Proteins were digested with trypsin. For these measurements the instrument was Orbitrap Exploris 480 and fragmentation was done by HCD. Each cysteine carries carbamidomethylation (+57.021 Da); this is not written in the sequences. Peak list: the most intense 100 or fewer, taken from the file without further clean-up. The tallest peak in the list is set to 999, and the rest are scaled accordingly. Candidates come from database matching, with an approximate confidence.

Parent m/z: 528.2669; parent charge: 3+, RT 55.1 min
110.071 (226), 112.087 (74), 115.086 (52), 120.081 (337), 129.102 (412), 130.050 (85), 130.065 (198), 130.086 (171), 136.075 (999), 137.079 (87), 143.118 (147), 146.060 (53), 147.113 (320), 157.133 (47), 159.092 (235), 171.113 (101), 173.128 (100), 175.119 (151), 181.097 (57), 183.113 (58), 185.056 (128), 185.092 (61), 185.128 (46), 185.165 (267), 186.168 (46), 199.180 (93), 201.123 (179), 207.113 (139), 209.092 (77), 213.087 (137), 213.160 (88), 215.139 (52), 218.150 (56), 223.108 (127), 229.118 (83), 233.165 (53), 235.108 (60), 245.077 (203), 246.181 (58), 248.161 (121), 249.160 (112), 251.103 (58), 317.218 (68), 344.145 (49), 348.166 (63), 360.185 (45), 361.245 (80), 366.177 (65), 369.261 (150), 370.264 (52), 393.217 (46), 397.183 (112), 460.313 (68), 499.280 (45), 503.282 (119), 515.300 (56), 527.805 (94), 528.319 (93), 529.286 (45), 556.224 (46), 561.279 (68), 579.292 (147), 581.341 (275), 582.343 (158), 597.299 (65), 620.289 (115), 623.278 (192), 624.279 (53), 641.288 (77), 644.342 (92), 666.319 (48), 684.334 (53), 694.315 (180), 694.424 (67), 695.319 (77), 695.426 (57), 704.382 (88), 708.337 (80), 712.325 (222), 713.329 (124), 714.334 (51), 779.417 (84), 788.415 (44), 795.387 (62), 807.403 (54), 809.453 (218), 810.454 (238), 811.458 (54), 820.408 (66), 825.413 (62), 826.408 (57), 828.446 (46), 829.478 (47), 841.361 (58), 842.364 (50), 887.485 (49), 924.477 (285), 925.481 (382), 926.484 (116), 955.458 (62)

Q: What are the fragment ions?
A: 110.071 immonium H, 129.102 y1-H2O, 130.086 y1-NH3, 147.113 y1, 159.092 immonium W, 201.123 a2, 229.118 b2, 248.161 y2, 348.166 b3-H2O, 361.245 y3, 366.177 b3, 460.313 y4, 561.279 b5-H2O, 579.292 b5, 704.382 y6

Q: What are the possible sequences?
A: EVHVNWNDEVLTK, confident, 99%

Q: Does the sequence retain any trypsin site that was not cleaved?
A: Count: 0.

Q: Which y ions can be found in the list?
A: y1, y2, y3, y4 and y6.

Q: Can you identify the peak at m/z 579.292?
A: Peak m/z 579.292 -> b5: the first 5 residues (EVHVN), charge 1+.

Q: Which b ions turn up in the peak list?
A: b2, b3 and b5.